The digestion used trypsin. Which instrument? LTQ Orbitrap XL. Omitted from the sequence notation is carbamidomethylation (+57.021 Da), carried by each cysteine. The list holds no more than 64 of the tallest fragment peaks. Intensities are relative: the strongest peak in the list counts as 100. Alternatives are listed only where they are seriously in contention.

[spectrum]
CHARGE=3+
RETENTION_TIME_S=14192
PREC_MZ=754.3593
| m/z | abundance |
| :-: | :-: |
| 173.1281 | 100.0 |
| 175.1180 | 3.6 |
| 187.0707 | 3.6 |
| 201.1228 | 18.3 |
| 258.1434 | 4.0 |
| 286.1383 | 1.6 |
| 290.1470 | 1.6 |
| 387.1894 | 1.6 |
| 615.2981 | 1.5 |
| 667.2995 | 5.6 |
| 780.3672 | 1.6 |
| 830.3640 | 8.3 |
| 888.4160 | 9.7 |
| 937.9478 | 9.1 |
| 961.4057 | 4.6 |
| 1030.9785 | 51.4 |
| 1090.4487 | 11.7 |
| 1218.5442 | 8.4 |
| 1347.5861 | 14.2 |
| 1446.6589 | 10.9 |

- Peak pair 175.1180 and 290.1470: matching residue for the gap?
  The residue matching the gap of 115.0290 is aspartate (D), residue mass 115.0269.

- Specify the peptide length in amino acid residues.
  The peptide has 19 residues.

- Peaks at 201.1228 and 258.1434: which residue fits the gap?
  The gap is 57.0206, which matches glycine (G), residue mass 57.0215.

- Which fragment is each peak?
  y1 (175.1180), y2 (290.1470), y5 (667.2995), y6 (830.3640), y7 (961.4057), y8 (1090.4487), y9 (1218.5442), y10 (1347.5861), y11 (1446.6589), y12++ (780.3672), y14++ (888.4160), y15++ (937.9478), y17++ (1030.9785), b2 (201.1228), b3 (258.1434), b4 (387.1894), a2 (173.1281), internal-GE (187.0707), internal-GEV (286.1383)

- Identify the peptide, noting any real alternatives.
  SIGEVTDIVEKEMYTFEDR (very high)

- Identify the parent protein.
  Histidine--tRNA ligase (hisS, Q88PJ6), residues 55 to 73.

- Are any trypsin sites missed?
  The sequence shows 1: after K11.

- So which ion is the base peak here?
  At m/z 173.1281 the ion is a2, which denotes the first 2 residues (SI), charge 1+, minus CO.